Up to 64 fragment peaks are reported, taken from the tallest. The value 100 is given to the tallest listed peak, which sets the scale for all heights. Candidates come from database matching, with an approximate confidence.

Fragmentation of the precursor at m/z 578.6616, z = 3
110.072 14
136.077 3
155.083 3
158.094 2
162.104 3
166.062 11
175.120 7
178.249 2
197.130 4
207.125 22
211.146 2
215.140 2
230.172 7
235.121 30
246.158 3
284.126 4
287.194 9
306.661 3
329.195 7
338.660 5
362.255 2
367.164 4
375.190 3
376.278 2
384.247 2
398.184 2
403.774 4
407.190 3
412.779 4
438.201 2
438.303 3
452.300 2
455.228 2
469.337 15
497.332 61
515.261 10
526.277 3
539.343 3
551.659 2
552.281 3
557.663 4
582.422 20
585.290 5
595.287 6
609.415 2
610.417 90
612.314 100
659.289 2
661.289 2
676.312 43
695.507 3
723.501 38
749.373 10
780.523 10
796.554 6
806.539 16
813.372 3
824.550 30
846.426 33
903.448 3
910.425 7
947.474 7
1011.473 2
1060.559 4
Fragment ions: 110.072 -> H immonium | 155.083 -> internal-PG | 158.094 -> y(1)-17 | 175.120 -> y(1) | 197.130 -> internal-LT-18 | 207.125 -> internal-PH-28 | 211.146 -> internal-PL | 215.140 -> internal-LT | 230.172 -> tag ion | 235.121 -> internal-PH | 246.158 -> y(2) | 284.126 -> internal-PGE | 287.194 -> b(1) | 306.661 -> y(6)-64(2+) | 329.195 -> y(3)-64 | 338.660 -> y(6)(2+) | 375.190 -> y(7)-64(2+) | 384.247 -> b(2) | 398.184 -> y(7)-18(2+) | 407.190 -> y(7)(2+) | 469.337 -> a(3) | 497.332 -> b(3) | 515.261 -> y(5)-64 | 582.422 -> a(4) | 610.417 -> b(4) | 612.314 -> y(6)-64 | 659.289 -> y(6)-17 | 676.312 -> y(6) | 695.507 -> a(5) | 723.501 -> b(5) | 749.373 -> y(7)-64 | 796.554 -> a(6) | 806.539 -> b(6)-18 | 813.372 -> y(7) | 824.550 -> b(6) | 846.426 -> y(8)-64 | 910.425 -> y(8) | 947.474 -> y(9)-64 | 1011.473 -> y(9) | 1060.559 -> y(10)-64
Putative peptide: [+229.1629]-GPLILTPHPGEM[+15.9949]AR (prob. 99%)
Elemental formula: C74[13C]4H129N20[15N]O21S
Mass error: +7.6 ppm
Explained intensity: 88%
Backbone bonds with an ion: 10 of 13
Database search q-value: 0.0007
From protein: Bifunctional NAD(P)H-hydrate repair enzyme (nnrD, B8G279)
Position in protein: 384-397
Organism: Desulfitobacterium hafniense
Order not shown by the fragments: P9-M12

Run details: Species: Desulfitobacterium hafniense DCB-2. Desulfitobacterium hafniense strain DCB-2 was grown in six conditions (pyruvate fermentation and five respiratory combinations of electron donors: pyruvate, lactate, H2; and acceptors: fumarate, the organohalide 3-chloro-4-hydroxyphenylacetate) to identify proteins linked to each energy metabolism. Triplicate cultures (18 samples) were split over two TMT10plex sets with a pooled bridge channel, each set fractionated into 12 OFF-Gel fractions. Recorded for this sample: strain: DCB-2; material: cells; extract: OFF-Gel peptide fraction; fraction: 10. The protein sample was treated with trypsin for digestion. Instrument and fragmentation method: Orbitrap Fusion Lumos, HCD.